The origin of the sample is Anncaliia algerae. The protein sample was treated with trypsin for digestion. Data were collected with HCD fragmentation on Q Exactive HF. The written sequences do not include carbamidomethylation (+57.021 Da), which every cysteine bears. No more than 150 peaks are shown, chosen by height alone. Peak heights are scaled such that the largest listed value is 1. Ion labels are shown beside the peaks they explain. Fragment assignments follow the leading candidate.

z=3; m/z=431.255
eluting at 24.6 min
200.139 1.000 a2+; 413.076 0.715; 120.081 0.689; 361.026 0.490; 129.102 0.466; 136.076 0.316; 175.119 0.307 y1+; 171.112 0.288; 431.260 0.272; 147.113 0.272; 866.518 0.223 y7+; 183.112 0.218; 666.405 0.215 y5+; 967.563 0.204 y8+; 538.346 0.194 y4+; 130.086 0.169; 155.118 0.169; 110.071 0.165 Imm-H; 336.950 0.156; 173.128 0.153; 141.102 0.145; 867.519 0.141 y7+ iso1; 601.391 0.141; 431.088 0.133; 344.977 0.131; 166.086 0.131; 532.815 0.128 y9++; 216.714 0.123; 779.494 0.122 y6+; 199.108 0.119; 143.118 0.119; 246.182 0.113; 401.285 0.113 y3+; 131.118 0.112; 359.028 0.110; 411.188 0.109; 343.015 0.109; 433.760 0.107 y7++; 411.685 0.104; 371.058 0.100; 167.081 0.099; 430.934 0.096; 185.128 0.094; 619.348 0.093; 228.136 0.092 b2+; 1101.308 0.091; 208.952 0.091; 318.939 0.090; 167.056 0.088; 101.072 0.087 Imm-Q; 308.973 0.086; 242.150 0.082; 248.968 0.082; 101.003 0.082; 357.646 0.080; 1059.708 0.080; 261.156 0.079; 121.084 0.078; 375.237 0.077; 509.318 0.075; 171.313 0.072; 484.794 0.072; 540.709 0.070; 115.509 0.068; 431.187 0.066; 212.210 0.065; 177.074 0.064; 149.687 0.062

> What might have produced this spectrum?
- NIPTSIQHIIR 99%

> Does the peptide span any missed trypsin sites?
Count: 0.

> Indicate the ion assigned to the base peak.
mz=200.139; ion=a2+; description=the first 2 residues (NI), charge 1+, minus CO

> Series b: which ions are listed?
b2.